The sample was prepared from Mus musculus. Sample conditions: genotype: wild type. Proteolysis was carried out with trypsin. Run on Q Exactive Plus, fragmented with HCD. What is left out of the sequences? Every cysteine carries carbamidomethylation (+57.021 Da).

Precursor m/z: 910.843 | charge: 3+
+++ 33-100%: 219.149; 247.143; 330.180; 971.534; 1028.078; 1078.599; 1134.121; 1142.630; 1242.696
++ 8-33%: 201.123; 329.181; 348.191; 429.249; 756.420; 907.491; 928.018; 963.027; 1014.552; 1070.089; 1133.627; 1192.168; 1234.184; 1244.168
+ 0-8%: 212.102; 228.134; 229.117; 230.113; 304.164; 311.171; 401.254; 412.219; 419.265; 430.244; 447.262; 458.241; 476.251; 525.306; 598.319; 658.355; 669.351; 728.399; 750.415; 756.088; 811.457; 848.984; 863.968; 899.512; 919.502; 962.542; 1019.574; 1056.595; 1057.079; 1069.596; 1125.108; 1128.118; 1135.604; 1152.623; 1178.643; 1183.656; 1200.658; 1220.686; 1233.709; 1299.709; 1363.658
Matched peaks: y10 1200.66, y11 1299.71, y15^2 848.98, y16^2 899.51, y17^2 928.02, y18^2 971.53, y19^2 1028.08, y20^2 1078.60, y21^2 1142.63, y22^2 1192.17, y23^2 1242.70, b2 247.14, b3 348.19, b4 447.26, y17-NH3^2 919.50, y18-NH3^2 963.03, y20-H2O^2 1069.60, y20-NH3^2 1070.09, y21-H2O^2 1133.63, y21-NH3^2 1134.12, y22-NH3^2 1183.66, y23-NH3^2 1234.18, b3-H2O 330.18, b4-H2O 429.25, b6-H2O 658.36, a2 219.15, a4 419.27, int(VT) 201.12, int(QT-H2O) 212.10, int(VQ) 228.13, int(QT) 230.11, int(TVQ-H2O) 311.17, int(TVQ) 329.18, int(SFLQ) 476.25
Peptide call: FVTVQTISGTGALRVGASFLQRFFK [0.90]
Mods: none
Monoisotopic mass: 2729.5017 Da
Explained intensity: 83%
Cleavages seen: 11 of 24
Source protein: Aspartate aminotransferase, mitochondrial (Got2, P05202)
Protein's organism: Mus musculus
Neutral mass: 2729.507 Da